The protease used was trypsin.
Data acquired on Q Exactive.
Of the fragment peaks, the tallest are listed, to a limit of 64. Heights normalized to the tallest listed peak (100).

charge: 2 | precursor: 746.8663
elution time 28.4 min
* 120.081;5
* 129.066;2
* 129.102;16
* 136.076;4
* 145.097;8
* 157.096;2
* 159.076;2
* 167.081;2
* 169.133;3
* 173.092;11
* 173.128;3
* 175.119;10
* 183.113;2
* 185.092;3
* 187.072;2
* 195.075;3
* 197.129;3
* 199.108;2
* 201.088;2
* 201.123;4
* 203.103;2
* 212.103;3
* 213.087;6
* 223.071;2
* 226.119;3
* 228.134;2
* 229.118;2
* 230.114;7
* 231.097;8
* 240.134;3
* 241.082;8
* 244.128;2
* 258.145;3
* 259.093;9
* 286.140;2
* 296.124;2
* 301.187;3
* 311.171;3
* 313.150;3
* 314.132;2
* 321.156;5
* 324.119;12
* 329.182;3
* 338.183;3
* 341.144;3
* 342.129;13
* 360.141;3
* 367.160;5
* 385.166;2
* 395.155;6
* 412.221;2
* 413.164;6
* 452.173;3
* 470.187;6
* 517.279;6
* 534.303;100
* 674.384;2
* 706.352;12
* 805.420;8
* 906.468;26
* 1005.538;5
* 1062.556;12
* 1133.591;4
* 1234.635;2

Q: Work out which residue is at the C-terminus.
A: Arginine, written R.

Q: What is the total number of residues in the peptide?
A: Residue count: 14.

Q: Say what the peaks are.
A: {"y1+": 175.119, "y2+": 338.183, "y4+": 534.303, "y6+": 706.352, "y7+": 805.420, "y8+": 906.468, "y9+": 1005.538, "y10+": 1062.556, "y11+": 1133.591, "y12+": 1234.635, "b2+": 259.093, "b3+": 360.141, "y2-NH3+": 321.156, "y4-NH3+": 517.279, "b2-H2O+": 241.082, "b3-H2O+": 342.129, "b4-H2O+": 413.164, "b5-H2O+": 470.187, "a2+": 231.097, "internal AG": 129.066, "internal GV-CO": 129.102, "internal TA-CO": 145.097, "internal GV": 157.096, "internal PV-CO": 169.133, "internal TA": 173.092, "internal VT-CO": 173.128, "internal VT-H2O": 183.113, "internal DP-CO": 185.092, "internal PV": 197.129, "internal VT": 201.123, "internal TAG-H2O": 212.103, "internal DP": 213.087, "internal AGV": 228.134, "internal TAG": 230.114, "internal GVT-H2O": 240.134, "internal GVT": 258.145, "internal TAGV": 329.182, "Imm-Y": 136.076}

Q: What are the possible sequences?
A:
- EETAGVTVGDPVYR (99%)